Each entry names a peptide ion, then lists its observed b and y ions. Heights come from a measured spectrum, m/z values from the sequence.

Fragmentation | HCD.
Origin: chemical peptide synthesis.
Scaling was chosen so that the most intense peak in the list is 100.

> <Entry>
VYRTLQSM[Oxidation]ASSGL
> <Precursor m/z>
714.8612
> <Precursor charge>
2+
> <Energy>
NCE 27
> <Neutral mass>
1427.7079
pic 132.102 / 27.00 y1
pic 189.123 / 56.98 y2
pic 263.139 / 7.00 b2
pic 276.155 / 58.98 y3
pic 363.187 / 31.01 y4
pic 419.240 / 30.00 b3
pic 424.735 / 5.00 b7^2+
pic 434.225 / 20.00 y5
pic 498.253 / 37.99 b8^2+
pic 520.288 / 13.00 b4
pic 533.771 / 52.00 b9^2+
pic 577.287 / 33.01 b10^2+
pic 581.260 / 8.00 y6
pic 620.803 / 10.00 b11^2+
pic 633.372 / 39.99 b5
pic 649.314 / 11.00 b12^2+
pic 668.292 / 24.00 y7
pic 761.430 / 100.00 b6
pic 796.351 / 6.00 y8
pic 848.462 / 25.00 b7
pic 909.435 / 2.00 y9
pic 995.498 / 39.99 b8
pic 1010.482 / 4.00 y10
pic 1066.535 / 66.99 b9
pic 1153.567 / 60.01 b10
pic 1166.583 / 9.00 y11
pic 1240.599 / 18.99 b11
pic 1297.620 / 16.00 b12

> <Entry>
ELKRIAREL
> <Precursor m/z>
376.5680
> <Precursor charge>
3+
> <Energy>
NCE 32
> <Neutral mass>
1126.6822
pic 132.102 / 5.32 y1
pic 243.134 / 7.45 b2
pic 371.229 / 8.51 b3
pic 379.238 / 48.94 y6^2+
pic 417.246 / 12.77 y3
pic 434.280 / 13.83 b7^2+
pic 443.285 / 100.00 y7^2+
pic 488.283 / 44.68 y4
pic 498.801 / 21.27 b8^2+
pic 499.827 / 28.73 y8^2+
pic 601.367 / 25.53 y5

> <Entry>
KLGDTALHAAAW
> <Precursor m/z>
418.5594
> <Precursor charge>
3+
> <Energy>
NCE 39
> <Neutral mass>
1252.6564
pic 205.097 / 39.99 y1
pic 242.186 / 8.57 b2
pic 276.134 / 5.71 y2
pic 414.235 / 8.57 b4
pic 418.735 / 82.86 b8^2+
pic 454.253 / 25.71 b9^2+
pic 489.772 / 2.86 b10^2+
pic 515.282 / 5.71 b5
pic 586.320 / 20.00 b6
pic 699.404 / 100.00 b7
pic 836.462 / 2.86 b8